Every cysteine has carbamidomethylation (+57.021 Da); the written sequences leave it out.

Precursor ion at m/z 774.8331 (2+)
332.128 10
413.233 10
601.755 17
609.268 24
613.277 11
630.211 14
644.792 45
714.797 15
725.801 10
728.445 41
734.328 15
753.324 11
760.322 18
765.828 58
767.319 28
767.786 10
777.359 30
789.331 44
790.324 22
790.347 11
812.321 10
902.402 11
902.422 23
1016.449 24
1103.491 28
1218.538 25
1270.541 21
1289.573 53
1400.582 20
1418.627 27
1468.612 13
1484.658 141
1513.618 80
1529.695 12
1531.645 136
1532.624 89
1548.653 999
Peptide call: MEANSNLNM[Oxidation]N[Deamidated]HTR
Assignment confidence: 65%
Also possible: MEANSNLN[Deamidated]M[Oxidation]NHTR [30%]
The site of the modification is ambiguous.
Matched peaks for the first candidate:
b3	332.128
y3	413.233
y10^2+	609.268
b6-NH3	630.211
y11^2+	644.792
b7	760.322
precursor-H2O^2+	765.828
y6	789.331
y7	902.422
y8	1016.449
y9	1103.491
y11-H2O	1270.541
y12-NH3	1400.582
precursor	1548.653

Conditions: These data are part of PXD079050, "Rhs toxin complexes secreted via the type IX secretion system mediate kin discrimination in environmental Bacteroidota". organism=Chryseobacterium nematophagum. Experimental condition: material: culture supernatant (secreted proteins); genotype: wild type; time: overnight culture; extract: TCA precipitation. The enzyme used for digestion was trypsin. The instrument used was timsTOF HT.